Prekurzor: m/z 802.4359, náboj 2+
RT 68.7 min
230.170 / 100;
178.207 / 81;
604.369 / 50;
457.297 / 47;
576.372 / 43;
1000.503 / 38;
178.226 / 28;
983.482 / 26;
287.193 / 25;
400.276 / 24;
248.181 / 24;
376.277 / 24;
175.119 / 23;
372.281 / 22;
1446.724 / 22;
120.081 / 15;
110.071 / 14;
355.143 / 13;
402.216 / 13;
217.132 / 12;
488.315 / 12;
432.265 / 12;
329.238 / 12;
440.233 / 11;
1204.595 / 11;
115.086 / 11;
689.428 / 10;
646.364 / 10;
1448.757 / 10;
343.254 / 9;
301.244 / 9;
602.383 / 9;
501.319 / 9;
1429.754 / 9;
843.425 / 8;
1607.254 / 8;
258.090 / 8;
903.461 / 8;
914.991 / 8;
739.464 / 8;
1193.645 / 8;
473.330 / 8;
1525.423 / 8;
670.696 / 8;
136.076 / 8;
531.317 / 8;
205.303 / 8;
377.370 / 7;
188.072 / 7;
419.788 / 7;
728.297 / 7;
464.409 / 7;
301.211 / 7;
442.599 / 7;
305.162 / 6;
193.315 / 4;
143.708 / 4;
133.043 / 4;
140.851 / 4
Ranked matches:
1. (+229.16)-GLGFPPC(+57.02)LGGPFR (0.99)
Mods: a TMT 6/10/11-plex tag on the N-terminus and carbamidomethylation on C7
Elemental formula: C72[13C]4H115N18[15N]O17S
Theoretical neutral mass: 1602.8544 Da
Error: +1.8 ppm
Cleavages seen: 7 of 12
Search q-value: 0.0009
Protein match: Trifunctional enzyme subunit alpha, mitochondrial (Hadha, Q8BMS1)
Position in protein: 707-719
Precursor neutral mass: 1602.857 Da
Termini: one end was not made by the enzyme
Residues the ladder does not order: P6-C7, L8-F12
Ions assigned:
230.170 / 100 = tag ion;
178.207 / 81 = n/a;
604.369 / 50 = b(4);
457.297 / 47 = b(3);
576.372 / 43 = a(4);
1000.503 / 38 = y(9);
178.226 / 28 = n/a;
983.482 / 26 = y(9)-NH3;
287.193 / 25 = b(1);
400.276 / 24 = b(2);
248.181 / 24 = n/a;
376.277 / 24 = n/a;
175.119 / 23 = y(1);
372.281 / 22 = a(2);
1446.724 / 22 = n/a;
120.081 / 15 = imm(F);
110.071 / 14 = n/a;
355.143 / 13 = int PPC(+57.02);
402.216 / 13 = y(3)-NH3;
217.132 / 12 = n/a;
488.315 / 12 = n/a;
432.265 / 12 = n/a;
329.238 / 12 = n/a;
440.233 / 11 = n/a;
1204.595 / 11 = y(11);
115.086 / 11 = n/a;
689.428 / 10 = n/a;
646.364 / 10 = y(6);
1448.757 / 10 = n/a;
343.254 / 9 = n/a;
301.244 / 9 = n/a;
602.383 / 9 = n/a;
501.319 / 9 = n/a;
1429.754 / 9 = b(12);
843.425 / 8 = n/a;
1607.254 / 8 = n/a;
258.090 / 8 = n/a;
903.461 / 8 = y(8);
914.991 / 8 = n/a;
739.464 / 8 = n/a;
1193.645 / 8 = n/a;
473.330 / 8 = n/a;
1525.423 / 8 = n/a;
670.696 / 8 = n/a;
136.076 / 8 = n/a;
531.317 / 8 = n/a;
205.303 / 8 = n/a;
377.370 / 7 = n/a;
188.072 / 7 = n/a;
419.788 / 7 = n/a;
728.297 / 7 = n/a;
464.409 / 7 = n/a;
301.211 / 7 = n/a;
442.599 / 7 = n/a;
305.162 / 6 = y(2)-NH3;
193.315 / 4 = n/a;
143.708 / 4 = n/a;
133.043 / 4 = imm(C(cam));
140.851 / 4 = n/a

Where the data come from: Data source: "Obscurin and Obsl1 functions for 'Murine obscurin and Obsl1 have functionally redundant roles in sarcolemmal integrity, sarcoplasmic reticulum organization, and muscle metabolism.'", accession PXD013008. The biological material was derived from Mus musculus. Enzyme used for proteolysis: trypsin. Note that the data were acquired on LTQ Orbitrap Elite with HCD fragmentation.